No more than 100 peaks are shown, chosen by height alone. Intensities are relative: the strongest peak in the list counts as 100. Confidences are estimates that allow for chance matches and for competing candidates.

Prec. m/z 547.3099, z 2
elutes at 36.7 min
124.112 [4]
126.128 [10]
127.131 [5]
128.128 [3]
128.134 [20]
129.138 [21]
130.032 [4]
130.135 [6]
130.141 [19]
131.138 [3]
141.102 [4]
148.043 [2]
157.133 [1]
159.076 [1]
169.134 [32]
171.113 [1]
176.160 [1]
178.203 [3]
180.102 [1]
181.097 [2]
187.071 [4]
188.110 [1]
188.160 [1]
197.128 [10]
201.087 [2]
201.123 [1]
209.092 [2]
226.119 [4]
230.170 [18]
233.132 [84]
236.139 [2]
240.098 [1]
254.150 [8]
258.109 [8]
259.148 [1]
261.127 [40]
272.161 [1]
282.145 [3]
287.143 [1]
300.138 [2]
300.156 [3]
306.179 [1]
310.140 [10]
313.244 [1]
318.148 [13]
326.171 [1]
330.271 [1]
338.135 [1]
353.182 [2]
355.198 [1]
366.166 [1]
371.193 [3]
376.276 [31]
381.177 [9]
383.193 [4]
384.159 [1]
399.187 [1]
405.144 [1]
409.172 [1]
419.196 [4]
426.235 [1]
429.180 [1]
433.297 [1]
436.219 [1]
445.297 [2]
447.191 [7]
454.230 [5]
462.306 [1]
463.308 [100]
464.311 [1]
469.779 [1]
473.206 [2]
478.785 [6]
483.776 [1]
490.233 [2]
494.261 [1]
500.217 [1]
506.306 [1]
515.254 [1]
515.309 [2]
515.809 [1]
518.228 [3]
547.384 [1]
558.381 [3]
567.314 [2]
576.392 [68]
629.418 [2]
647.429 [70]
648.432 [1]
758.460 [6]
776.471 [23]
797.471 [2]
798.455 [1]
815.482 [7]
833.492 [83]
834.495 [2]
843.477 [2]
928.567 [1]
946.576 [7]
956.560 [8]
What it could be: {"M[+15.9949]LGEALSK[+229.1629]": "near certain"}
Elemental formula: C44[13C]4H85N10[15N]O15S; Monoisotopic mass: 1092.6052 Da; Precursor mass error: +0.1 ppm; Share of listed intensity explained: 85%; Backbone bonds with an ion: 7 of 7; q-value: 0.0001; Protein's organism: Mus musculus; Measured neutral mass: 1092.605 Da; Order not fixed by the main ion series: none
Peak assignments: reporter = 126.128 | reporter = 127.131 | reporter = 128.128 | reporter = 128.134 | reporter = 129.138 | reporter = 130.135 | reporter = 130.141 | reporter = 131.138 | internal-GE-CO = 159.076 | internal-LG = 171.113 | internal-GE = 187.071 | b2-CH4SO = 197.128 | internal-EA = 201.087 | internal-LS = 201.123 | cleaved tag = 230.170 | a2 = 233.132 | internal-GEA-H2O = 240.098 | b3-CH4SO = 254.150 | internal-GEA = 258.109 | b2 = 261.127 | internal-ALS = 272.161 | internal-LGE-H2O = 282.145 | b3-H2O = 300.138 | internal-LGE = 300.156 | b3 = 318.148 | internal-LGEA = 371.193 | y1 = 376.276 | b4-CH4SO = 383.193 | a4 = 419.196 | b4-H2O = 429.180 | y2-H2O = 445.297 | b4 = 447.191 | b5-CH4SO = 454.230 | y2 = 463.308 | y2 13C = 464.311 | a5 = 490.233 | b5-H2O = 500.217 | precursor-CH4SO^2 = 515.309 | precursor-CH4SO^2 13C = 515.809 | b5 = 518.228 | y3-H2O = 558.381 | b6-CH4SO = 567.314 | y3 = 576.392 | y4-H2O = 629.418 | y4 = 647.429 | y4 13C = 648.432 | y5-H2O = 758.460 | y5 = 776.471 | y6-H2O = 815.482 | y6 = 833.492 | y6 13C = 834.495 | y7-H2O = 928.567 | y7 = 946.576

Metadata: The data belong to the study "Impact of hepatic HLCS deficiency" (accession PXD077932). The biological source of the sample is Mus musculus. Conditions of this sample: run type: fraction series; material: liver; genotype: Hlcs floxed; time: 24 h fasted; tmt mix: eGFP-injected control and iCre-injected Hlcs liver knockout; fraction: 19. Proteins were cut into peptides with trypsin. Mass spectrometer: Orbitrap Fusion Lumos. Fragmentation method: HCD.